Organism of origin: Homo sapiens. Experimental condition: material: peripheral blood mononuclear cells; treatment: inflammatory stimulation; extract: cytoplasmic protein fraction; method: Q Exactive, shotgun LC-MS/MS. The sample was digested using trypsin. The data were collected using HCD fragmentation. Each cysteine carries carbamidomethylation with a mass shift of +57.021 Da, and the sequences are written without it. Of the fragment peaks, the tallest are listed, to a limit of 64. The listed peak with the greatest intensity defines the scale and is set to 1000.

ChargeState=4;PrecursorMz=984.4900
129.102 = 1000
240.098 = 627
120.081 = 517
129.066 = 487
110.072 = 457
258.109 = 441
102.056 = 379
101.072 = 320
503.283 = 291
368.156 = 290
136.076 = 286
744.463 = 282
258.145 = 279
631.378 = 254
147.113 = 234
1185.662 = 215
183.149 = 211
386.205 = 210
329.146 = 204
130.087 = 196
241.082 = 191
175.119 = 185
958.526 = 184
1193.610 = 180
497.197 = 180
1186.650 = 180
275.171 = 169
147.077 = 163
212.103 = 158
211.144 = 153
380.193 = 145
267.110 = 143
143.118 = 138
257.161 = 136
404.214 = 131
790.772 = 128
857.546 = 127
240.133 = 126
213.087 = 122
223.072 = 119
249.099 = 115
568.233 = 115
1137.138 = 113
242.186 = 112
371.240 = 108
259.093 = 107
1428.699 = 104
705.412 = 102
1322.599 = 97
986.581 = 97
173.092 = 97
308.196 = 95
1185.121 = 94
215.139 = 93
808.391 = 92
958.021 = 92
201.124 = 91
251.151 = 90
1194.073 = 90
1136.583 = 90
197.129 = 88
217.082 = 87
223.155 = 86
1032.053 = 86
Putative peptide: EQQEAIEHIDEVQNEIDRLNEQASEEILKVEQK with an M+1 precursor, 40%; else EQQEAIEHIDEVQNEIDRLN[+0.9840]EQASEEILKVEQK, 25%; else EQQEAIEHIDEVQNEIDRLNEQ[+0.9840]ASEEILKVEQK, 20%
Source protein: Protein SET (SET, Q01105)
Protein positions: 40-72
Species: Homo sapiens
Fragment assignments under the best match: 101.072 is imm. Q; 102.056 is a1+; 110.072 is imm. H; 129.102 is y1-H2O+; 130.087 is y1-NH3+; 147.113 is y1+; 217.082 is int. SE; 223.155 is int. HI-CO; 240.098 is b2-H2O+; 241.082 is b2-NH3+; 242.186 is int. LK; 249.099 is int. EH-H2O; 251.151 is int. HI; 257.161 is y2-H2O+; 258.109 is b2+; 258.145 is y2-NH3+; 259.093 is int. EE; 267.110 is int. EH; 275.171 is y2+; 329.146 is int. QEA; 368.156 is b3-H2O+; 380.193 is int. IEH; 386.205 is y3-H2O+; 404.214 is y3+; 497.197 is b4-H2O+; 503.283 is y4+; 568.233 is b5-H2O+; 631.378 is y5+; 744.463 is y6+; 857.546 is y7+; 986.581 is y8+; 1322.599 is b11+